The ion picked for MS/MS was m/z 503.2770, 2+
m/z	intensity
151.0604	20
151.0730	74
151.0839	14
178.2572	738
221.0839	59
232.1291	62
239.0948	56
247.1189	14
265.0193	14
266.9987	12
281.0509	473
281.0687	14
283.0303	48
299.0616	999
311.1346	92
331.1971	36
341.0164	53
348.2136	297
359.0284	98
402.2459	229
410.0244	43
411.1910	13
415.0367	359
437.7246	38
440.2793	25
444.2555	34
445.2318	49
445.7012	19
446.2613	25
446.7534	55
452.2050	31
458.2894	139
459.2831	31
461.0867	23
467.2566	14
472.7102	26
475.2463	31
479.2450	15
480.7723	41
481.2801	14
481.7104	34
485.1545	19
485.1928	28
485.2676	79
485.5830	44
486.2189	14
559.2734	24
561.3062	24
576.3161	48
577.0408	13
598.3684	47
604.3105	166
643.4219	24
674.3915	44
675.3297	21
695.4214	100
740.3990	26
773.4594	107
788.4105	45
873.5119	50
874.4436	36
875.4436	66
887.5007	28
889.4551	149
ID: [Gln->pyro-Glu]-QQAPPVRNL
Confidence: likely
Ions assigned: y3 at 402.2459 | y5 at 598.3684 | y6 at 695.4214 | y6^2 at 348.2136 | b3 at 311.1346 | b6 at 604.3105 | b8 at 874.4436 | b8^2 at 437.7246 | a6 at 576.3161

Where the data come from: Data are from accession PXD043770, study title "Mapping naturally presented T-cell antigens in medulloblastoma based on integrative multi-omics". The biological material was derived from Homo sapiens. The analysis was done without digesting the sample with a protease. How were the spectra acquired? On Orbitrap Fusion Lumos, using CID.